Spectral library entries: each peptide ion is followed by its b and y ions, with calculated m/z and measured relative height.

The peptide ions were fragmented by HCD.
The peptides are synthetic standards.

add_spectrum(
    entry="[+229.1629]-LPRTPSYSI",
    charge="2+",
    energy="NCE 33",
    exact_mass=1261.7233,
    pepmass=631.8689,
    mass_to_charge=[132.1019,219.1339,343.2543,349.2315,382.1973,397.7579,441.2740,522.8056,566.3217,596.4081,667.3297,697.4558,881.5406,920.4836,1044.6040,1131.6360],
    ab=[120,400,849,130,50,20,110,240,999,50,60,30,30,579,40,40],
    ann=["y1","y2","b1","b4^2","y3","b5^2","b6^2","b7^2","b8^2","b3","y6","b4","b6","y8","b7","b8"]
)

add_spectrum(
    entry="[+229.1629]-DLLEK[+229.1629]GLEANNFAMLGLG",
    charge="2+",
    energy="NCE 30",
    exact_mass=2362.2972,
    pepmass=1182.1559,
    mass_to_charge=[189.1234,345.1971,359.2289,458.2812,490.2694,571.3653,700.4079,714.4291,771.4506,828.4720,902.0063,937.5248,1003.0450,1057.6658,1059.5872,1088.0978,1114.6873,1144.6399,1227.7712,1356.8138,1427.8510,1541.8939,1803.0052,1874.0424],
    ab=[20,60,20,30,30,30,40,20,40,170,350,929,999,40,699,669,20,320,30,30,20,20,20,10],
    ann=["y2","b1","y4","b2","y5","b3","b4","b9^2","b10^2","b11^2","b12^2","b13^2","b14^2","b5","b15^2","b16^2","b6","b17^2","b7","b8","b9","b10","b12","b13"]
)

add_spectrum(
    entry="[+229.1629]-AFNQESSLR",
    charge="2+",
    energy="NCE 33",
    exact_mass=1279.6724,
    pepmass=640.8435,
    mass_to_charge=[175.1190,301.2073,448.2757,462.2671,562.3187,690.3773,819.4199,980.4796,993.4839],
    ab=[999,599,200,599,200,200,400,200,200],
    ann=["y1","b1","b2","y4","b3","b4","b5","y8","b7"]
)

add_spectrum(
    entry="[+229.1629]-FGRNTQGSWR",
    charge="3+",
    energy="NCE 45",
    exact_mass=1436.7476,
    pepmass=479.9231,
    mass_to_charge=[175.1190,295.6842,352.7057,361.1983,377.2386,403.2296,434.2601,448.2303,467.2588,495.7696,502.7547,505.2518,531.2654,539.2856,590.3612,633.3104,734.3580,848.4009,1061.5236],
    ab=[999,140,40,180,270,50,300,120,60,90,10,420,60,20,50,170,140,150,20],
    ann=["y1","b3^2","b4^2","y2","b1","b5^2","b2","y3","b6^2","b7^2","y8^2","y4","y9^2","b8^2","b3","y5","y6","y7","y9"]
)

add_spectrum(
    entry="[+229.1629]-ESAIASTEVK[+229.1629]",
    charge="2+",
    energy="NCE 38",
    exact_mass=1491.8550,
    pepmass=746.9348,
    mass_to_charge=[359.2128,376.2757,446.2448,475.3441,517.2819,604.3867,630.3660,701.4031,705.4344,788.4351,792.4664,863.5035,889.4828,976.5876,1018.5255,1047.6248,1117.5939,1134.6567],
    ab=[549,809,460,480,999,200,729,529,200,220,400,500,120,180,310,80,150,220],
    ann=["b1","y1","b2","y2","b3","y3","b4","b5","y4","b6","y5","y6","b7","y7","b8","y8","b9","y9"]
)

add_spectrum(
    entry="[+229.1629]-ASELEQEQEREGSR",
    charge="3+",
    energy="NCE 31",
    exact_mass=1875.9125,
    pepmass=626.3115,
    mass_to_charge=[175.1190,262.1510,301.2073,302.6617,319.1725,367.1830,388.2393,431.2123,448.2150,495.7336,517.2819,559.7629,604.3162,624.2842,630.3660,680.8262,715.3597,759.4086,779.8810,788.8635,851.9077,861.4173,887.4672,1016.5098,1144.5684,1273.6110],
    ab=[300,20,120,500,380,50,60,490,150,50,519,909,170,40,480,360,170,849,450,300,509,999,170,260,30,150],
    ann=["y1","y2","b1","y5^2","y3","y6^2","b2","y7^2","y4","y8^2","b3","y9^2","y5","y10^2","b4","y11^2","b10^2","b5","b11^2","y13^2","b13^2","y7","b6","b7","b8","b9"]
)

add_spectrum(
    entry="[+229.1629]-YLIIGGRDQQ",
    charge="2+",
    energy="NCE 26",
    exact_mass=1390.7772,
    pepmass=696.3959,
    mass_to_charge=[147.0764,393.2336,501.8185,506.3176,559.3320,619.4017,660.3060,732.4857,773.3900,789.5072,846.5287,886.4741,999.5582],
    ab=[130,529,250,589,999,799,599,809,729,120,140,769,879],
    ann=["y1","b1","b7^2","b2","b8^2","b3","y6","b4","y7","b5","b6","y8","y9"]
)

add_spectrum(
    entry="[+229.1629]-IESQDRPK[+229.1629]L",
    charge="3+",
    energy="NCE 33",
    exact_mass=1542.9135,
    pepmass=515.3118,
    mass_to_charge=[132.1019,293.7099,343.2543,371.7605,429.2740,472.2969,479.7614,489.3598,493.3032,536.8193,559.3289,586.4125,601.3406,687.3875,802.4144],
    ab=[40,270,220,959,50,579,619,160,30,460,190,999,210,200,330],
    ann=["y1","y3^2","b1","y4^2","y5^2","b2","b6^2","y2","y6^2","y7^2","b3","y3","y8^2","b4","b5"]
)

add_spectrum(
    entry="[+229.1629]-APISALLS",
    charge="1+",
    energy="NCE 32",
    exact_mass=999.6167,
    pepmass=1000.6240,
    mass_to_charge=[219.1339,301.2073,398.2601,511.3441,598.3762,669.4133,700.4240,782.4974,895.5814],
    ab=[20,959,160,400,519,849,150,999,529],
    ann=["y2","b1","b2","b3","b4","b5","y7","b6","b7"]
)

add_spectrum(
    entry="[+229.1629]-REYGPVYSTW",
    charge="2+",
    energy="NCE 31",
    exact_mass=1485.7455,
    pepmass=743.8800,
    mass_to_charge=[205.0972,306.1448,386.2713,393.1768,416.7294,466.2636,515.3139,547.7952,556.2402,591.3113,641.8351,678.3773,735.3987,752.3614,832.4515,931.5199,1094.5833,1181.6152,1282.6630],
    ab=[829,779,120,70,300,729,160,929,50,999,599,120,629,40,70,779,450,330,150],
    ann=["y1","y2","b1","y3","b5^2","b6^2","b2","b7^2","y4","b8^2","b9^2","b3","b4","y6","b5","b6","b7","b8","b9"]
)